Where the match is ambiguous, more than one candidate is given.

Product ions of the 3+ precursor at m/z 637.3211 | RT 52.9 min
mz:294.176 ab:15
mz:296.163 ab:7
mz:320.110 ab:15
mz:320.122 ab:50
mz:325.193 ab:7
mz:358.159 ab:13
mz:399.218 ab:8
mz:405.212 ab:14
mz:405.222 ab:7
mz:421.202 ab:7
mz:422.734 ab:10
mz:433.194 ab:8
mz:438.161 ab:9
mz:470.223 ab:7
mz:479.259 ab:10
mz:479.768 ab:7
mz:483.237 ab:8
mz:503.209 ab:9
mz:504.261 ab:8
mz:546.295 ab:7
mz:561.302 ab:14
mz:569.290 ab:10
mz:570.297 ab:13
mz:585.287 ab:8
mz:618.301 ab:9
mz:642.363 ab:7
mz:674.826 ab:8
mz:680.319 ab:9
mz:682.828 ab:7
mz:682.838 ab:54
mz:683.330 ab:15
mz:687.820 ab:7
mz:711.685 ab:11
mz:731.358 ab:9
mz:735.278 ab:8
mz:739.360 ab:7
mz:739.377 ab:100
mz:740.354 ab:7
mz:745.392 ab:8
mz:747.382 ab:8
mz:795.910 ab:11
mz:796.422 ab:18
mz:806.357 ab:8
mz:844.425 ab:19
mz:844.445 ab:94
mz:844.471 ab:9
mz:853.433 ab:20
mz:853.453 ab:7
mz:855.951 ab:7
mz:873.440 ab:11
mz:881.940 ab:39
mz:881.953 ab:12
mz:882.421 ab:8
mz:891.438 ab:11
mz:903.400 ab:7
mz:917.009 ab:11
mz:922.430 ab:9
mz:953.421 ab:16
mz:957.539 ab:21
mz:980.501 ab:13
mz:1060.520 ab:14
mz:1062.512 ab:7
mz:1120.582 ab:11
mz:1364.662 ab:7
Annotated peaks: [(320.122, "b3"), (358.159, "int(IED)"), (479.259, "y8++"), (504.261, "y4"), (546.295, "b5"), (569.290, "y14+++"), (618.301, "y10++"), (682.828, "y11++"), (739.377, "y12++"), (747.382, "y6"), (795.910, "y13++"), (844.425, "y14-H2O++"), (844.445, "y7"), (853.433, "y14++"), (873.440, "y15-NH3++"), (881.940, "y15++"), (882.421, "b15++"), (953.421, "b8"), (957.539, "y8"), (1120.582, "y9"), (1364.662, "y11")]
Possible sequences: {"FGDLIEDYLPKDDIEK": "99%"}
Mass error: +3.0 ppm
Share of listed intensity explained: 51%
Bond coverage: 12 of 15
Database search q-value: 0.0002
Taxon: Candidatus Lokiarchaeum
Measured neutral mass: 1908.941 Da
Residues whose order the peaks leave open: K11-D12, D13-E15

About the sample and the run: organism=Candidatus Lokiarchaeum ossiferum. Experimental condition: material: formaldehyde-crosslinked cell lysate; treatment: anti-Lokiactin antibody pull-down; extract: immunoprecipitation, on-bead digest. Proteolysis: trypsin. The instrument used was timsTOF HT.